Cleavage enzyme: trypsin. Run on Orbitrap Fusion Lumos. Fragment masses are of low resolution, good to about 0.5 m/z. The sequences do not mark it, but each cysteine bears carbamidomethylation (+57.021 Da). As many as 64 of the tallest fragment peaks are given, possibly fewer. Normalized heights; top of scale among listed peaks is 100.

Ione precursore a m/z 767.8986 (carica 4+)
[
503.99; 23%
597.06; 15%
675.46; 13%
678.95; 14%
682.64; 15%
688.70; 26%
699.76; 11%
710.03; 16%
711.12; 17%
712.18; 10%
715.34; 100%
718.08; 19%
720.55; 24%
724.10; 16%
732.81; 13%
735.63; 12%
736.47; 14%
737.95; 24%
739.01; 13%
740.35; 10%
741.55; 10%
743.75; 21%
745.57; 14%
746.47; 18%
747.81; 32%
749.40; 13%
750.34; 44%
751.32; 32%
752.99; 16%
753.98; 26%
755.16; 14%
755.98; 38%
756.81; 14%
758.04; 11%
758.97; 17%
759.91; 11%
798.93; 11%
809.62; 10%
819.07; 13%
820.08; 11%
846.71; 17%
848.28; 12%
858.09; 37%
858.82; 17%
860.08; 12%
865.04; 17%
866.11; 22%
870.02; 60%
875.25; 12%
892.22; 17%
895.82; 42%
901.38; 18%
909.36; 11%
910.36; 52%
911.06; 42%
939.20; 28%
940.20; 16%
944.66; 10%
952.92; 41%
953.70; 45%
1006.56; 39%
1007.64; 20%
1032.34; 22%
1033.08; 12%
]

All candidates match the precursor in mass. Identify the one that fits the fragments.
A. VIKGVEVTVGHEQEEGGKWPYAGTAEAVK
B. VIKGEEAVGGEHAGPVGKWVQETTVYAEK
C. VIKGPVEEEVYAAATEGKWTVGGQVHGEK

Chosen: A (VIKGVEVTVGHEQEEGGKWPYAGTAEAVK).

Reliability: 99%
Annotation: y7 (675.46); y14^2 (718.08); y8 (746.47); y24^3 (858.09); b17^2 or b25^3 (875.25); y9 (909.36); y26^3 (910.36); y17^2 (911.06); b18^2 (939.20); y27^3 (952.92); y10 (1006.56); y10 M+1 (1007.64); b19^2 (1032.34)